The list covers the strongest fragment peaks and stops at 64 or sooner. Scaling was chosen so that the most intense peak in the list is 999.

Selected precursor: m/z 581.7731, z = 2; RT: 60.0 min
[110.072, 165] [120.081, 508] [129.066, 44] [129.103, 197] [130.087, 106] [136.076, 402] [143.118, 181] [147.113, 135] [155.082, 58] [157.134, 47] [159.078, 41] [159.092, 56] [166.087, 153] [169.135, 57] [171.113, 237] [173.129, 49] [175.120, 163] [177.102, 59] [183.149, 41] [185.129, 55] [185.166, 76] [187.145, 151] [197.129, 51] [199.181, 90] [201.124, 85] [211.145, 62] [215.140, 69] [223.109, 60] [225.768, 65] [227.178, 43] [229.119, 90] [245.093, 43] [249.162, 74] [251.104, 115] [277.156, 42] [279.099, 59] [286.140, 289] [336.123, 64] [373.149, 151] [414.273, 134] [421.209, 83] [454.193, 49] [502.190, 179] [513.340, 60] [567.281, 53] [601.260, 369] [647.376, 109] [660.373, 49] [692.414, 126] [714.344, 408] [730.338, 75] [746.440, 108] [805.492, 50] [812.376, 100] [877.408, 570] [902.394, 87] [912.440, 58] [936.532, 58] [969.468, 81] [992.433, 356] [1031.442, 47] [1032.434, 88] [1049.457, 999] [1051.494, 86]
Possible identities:
1) LGDYLVEQGF with a sodium ion in place of a proton (+21.982 Da) (unlocalised), probability 0.90
Precursor neutral mass: 1161.532 Da
Annotated peaks:
120.081	F immonium
136.076	Y immonium
143.118	a2
166.087	y1
171.113	b2
223.109	y2
249.162	internal YL-CO
251.104	internal DY-CO
277.156	internal YL
279.099	internal DY
286.140	b3
336.123	internal GDY
502.190	y4
601.260	y5
714.344	y6
812.376	b7
877.408	y7
992.433	y8
1031.442	y9-H2O
1032.434	y9-NH3
1049.457	y9

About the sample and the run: The sample was prepared from Triticum aestivum. Experimental condition: material: protoplasts; genotype: transient expression of TaSGT1-GFP; treatment: bait TaSGT1-GFP; time: 16 h after transfection; extract: immunoprecipitation eluate. Enzyme: trypsin. Spectra were acquired by HCD fragmentation.